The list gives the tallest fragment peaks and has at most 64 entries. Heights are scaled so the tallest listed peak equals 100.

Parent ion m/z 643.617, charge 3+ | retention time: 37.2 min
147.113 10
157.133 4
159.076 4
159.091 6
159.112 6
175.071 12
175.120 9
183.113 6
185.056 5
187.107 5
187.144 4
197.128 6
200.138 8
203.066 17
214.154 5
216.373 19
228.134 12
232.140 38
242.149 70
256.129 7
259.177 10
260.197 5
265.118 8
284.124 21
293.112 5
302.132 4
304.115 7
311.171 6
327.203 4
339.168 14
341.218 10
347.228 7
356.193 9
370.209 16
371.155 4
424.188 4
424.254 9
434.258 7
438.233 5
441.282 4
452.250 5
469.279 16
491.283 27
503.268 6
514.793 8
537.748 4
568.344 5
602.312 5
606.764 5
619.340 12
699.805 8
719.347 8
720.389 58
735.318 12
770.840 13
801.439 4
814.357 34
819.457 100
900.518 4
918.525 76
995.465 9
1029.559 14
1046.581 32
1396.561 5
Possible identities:
1) DSVSAAWNTYDTDRDGR | 0.99
Mods: none
Calculated mass: 1927.8296 Da
Explained intensity: 23%
Bonds covered: 10 of 16
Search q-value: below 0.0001
Neutral mass: 1927.829 Da
Ion assignments:
m/z 159.091: imm. W
m/z 175.071: a2
m/z 175.120: y1
m/z 185.056: b2-18
m/z 203.066: b2
m/z 232.140: y2
m/z 284.124: b3-18
m/z 302.132: b3
m/z 371.155: b4-18
m/z 503.268: y4
m/z 606.764: y10^2
m/z 699.805: y11^2
m/z 719.347: y6
m/z 735.318: y12^2
m/z 770.840: y13^2
m/z 814.357: y14^2
Probable second peptide in the scan: GAIQVVTQGSSLK/2 at m/z 644.37, with y1 147.113, b3 242.149, y2 260.197, y3 347.228, b4 370.209, y4 434.258, b5 469.279, y5 491.283, b6 568.344, y6 619.340, y7 720.389, y8 819.457, y9 918.525, y10 1046.581

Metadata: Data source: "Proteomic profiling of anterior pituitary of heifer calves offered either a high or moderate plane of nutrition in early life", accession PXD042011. Source species: Bos taurus. Experimental condition: material: anterior pituitary; time: 21 weeks of age. Protease: trypsin. Fragment spectra were generated by HCD and measured on Q Exactive HF.